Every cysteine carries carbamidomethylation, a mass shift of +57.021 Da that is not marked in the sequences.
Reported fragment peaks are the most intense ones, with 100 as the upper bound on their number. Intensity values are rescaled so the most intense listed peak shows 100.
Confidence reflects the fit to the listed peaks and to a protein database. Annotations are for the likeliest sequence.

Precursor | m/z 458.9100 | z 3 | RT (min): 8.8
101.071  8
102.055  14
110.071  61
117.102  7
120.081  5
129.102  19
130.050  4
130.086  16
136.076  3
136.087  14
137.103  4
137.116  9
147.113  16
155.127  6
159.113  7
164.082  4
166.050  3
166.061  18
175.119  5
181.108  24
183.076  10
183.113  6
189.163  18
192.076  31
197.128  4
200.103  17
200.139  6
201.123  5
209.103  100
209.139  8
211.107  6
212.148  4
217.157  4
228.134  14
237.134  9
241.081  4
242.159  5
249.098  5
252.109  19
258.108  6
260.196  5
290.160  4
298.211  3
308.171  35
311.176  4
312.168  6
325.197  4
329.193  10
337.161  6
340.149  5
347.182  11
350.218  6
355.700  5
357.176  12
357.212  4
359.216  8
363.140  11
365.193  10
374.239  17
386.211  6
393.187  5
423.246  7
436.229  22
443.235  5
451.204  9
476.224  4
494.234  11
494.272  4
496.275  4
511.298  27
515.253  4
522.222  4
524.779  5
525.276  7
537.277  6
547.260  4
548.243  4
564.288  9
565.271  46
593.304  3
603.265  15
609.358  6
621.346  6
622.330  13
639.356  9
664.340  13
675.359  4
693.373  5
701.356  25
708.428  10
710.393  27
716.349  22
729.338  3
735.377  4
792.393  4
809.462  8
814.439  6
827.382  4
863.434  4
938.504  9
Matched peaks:
- 147.113: y(1)
- 260.196: y(2)
- 374.239: y(3)
- 511.298: y(4)
- 639.356: y(5)
- 710.393: y(6)
- 355.700: y(6)++
- 809.462: y(7)
- 938.504: y(8)
- 209.103: b(2)
- 308.171: b(3)
- 436.229: b(4)
- 565.271: b(5)
- 664.340: b(6)
- 735.377: b(7)
- 863.434: b(8)
- 129.102: y(1)-H2O
- 130.086: y(1)-NH3
- 357.212: y(3)-NH3
- 494.272: y(4)-NH3
- 622.330: y(5)-NH3
- 693.373: y(6)-NH3
- 524.779: y(9)-H2O++
- 525.276: y(9)-NH3++
- 290.160: b(3)-H2O
- 547.260: b(5)-H2O
- 548.243: b(5)-NH3
- 181.108: a(2)
- 537.277: a(5)
- 200.103: internal-AQ
- 200.139: internal-VQ-CO
- 209.139: internal-HV-CO
- 228.134: internal-VQ
- 237.134: internal-HV
- 252.109: internal-HN
- 258.108: internal-QE
- 337.161: internal-AQH
- 357.176: internal-VQE
- 365.193: internal-HVQ
- 451.204: internal-AQHN
- 494.234: internal-HVQE
- 101.071: immonium Q
- 102.055: immonium E
- 110.071: immonium H
Peptide call: AHVQEVAQHNLK isolated at M+1 (90%)
Formula: C59H96N20O18 | Calculated mass: 1372.7211 Da | Matched intensity: 62% | Bonds covered: 10 of 11 | Precursor neutral mass: 1373.708 Da (M+1 peak) | Residues the ladder does not order: A1-H2

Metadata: Species: Homo sapiens. Experimental condition: strain: HEK293; material: cells; extract: total proteome; method: SILAC labelling; fraction: 06. The proteins were cleaved with trypsin. Fragment ions were generated by HCD.